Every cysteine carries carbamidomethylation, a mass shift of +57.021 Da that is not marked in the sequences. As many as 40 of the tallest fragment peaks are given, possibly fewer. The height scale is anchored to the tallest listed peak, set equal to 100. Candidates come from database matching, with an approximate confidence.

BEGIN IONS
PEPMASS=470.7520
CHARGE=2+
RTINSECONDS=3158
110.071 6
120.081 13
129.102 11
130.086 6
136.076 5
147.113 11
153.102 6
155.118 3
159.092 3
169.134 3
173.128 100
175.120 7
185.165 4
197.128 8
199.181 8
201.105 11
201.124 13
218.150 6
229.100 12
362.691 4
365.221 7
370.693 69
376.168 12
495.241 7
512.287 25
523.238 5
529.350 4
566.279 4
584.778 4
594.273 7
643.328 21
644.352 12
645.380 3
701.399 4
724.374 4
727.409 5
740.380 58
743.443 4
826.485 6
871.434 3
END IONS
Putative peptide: SLPMFFAK
Estimated confidence: high, 99%
Competing matches: none found
Modified residues: none; Molecular formula: C46H69N9O10S; Theoretical neutral mass: 939.4888 Da; Cleavages seen: 6 of 7; Order not shown by the fragments: S1-L2
What each peak is: 120.081 -> F immonium | 129.102 -> y1-H2O | 130.086 -> y1-NH3 | 147.113 -> y1 | 173.128 -> a2 | 201.105 -> internal-PM-CO | 201.124 -> b2 | 218.150 -> y2 | 229.100 -> internal-PM | 365.221 -> y3 | 370.693 -> y6++ | 376.168 -> internal-PMF | 512.287 -> y4 | 523.238 -> internal-PMFF | 594.273 -> internal-PMFFA | 643.328 -> y5 | 740.380 -> y6

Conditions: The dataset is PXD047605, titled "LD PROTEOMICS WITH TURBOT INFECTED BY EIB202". The sample was taken from Scophthalmus maximus. Conditions of this sample: material: liver lipid droplets; time: 48 hours post-injection; treatment: PBS injection (control). Proteolysis was carried out with trypsin. Acquired on Q Exactive HF with HCD.